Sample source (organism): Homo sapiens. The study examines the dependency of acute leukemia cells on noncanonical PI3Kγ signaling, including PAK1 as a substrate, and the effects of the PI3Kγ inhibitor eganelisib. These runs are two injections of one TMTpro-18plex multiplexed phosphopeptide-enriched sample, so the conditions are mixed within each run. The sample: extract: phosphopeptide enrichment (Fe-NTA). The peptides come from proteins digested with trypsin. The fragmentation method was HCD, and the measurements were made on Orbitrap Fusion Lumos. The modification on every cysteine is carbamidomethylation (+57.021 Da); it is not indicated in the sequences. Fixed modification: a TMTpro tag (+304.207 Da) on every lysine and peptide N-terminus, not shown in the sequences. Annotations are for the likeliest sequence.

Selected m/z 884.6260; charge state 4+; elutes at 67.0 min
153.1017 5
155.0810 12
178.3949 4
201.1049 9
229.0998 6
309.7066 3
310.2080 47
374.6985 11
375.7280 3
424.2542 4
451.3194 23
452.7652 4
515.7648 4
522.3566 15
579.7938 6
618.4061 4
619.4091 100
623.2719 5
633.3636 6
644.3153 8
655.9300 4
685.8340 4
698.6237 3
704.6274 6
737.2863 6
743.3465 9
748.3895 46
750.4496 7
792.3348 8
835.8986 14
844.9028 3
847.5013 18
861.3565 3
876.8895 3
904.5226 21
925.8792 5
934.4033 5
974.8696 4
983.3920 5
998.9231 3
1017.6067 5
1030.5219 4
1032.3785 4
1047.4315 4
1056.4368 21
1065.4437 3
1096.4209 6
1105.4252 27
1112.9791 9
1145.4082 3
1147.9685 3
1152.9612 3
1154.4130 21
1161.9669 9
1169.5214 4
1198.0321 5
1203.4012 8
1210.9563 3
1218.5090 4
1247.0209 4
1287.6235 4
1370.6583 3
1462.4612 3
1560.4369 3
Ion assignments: 619.41 [y3], 310.21 [y3²⁺], 748.39 [b4], 451.32 [y1], 904.52 [y6], 1154.41 [b17-H3PO4²⁺], 847.50 [y5], 522.36 [y2], 155.08 [int(PG)], 374.70 [b4²⁺], 201.10 [int(PM-CO)], 743.35 [b11-H3PO4²⁺], 1203.40 [b17²⁺], 644.32 [b9²⁺], 792.33 [b11²⁺], 750.45 [y4], 229.10 [int(PM)], 633.36 [b3], 579.79 [b8²⁺], 1017.61 [y7], 1030.52 [b7], 685.83 [b10-H3PO4²⁺], 974.87 [b14-H3PO4²⁺], 1032.38 [b15-H3PO4²⁺], 424.25 [y5²⁺], 515.76 [b7²⁺], 1287.62 [b9], 452.77 [y6²⁺], 1210.96 [b18-H3PO4²⁺], 375.73 [y4²⁺], 1370.66 [b10-H3PO4]
Suggested sequence: GRDDPGQQET(ph)DS(ph)S(ph)EDEDIIGPMPAK 0.99
Modified residues: phosphorylation on T10, phosphorylation on S12 and phosphorylation on S13
Molecular formula: C124[13C]14H224N33[15N]4O62P3S
Monoisotopic mass: 3534.4797 Da
Precursor error: -1.4 ppm
Intensity explained: 69%
Bonds covered: 14 of 24
From protein: GPALPP motifs-containing protein 1 (GPALPP1, Q8IXQ4)
Organism: Homo sapiens
Neutral mass: 3534.475 Da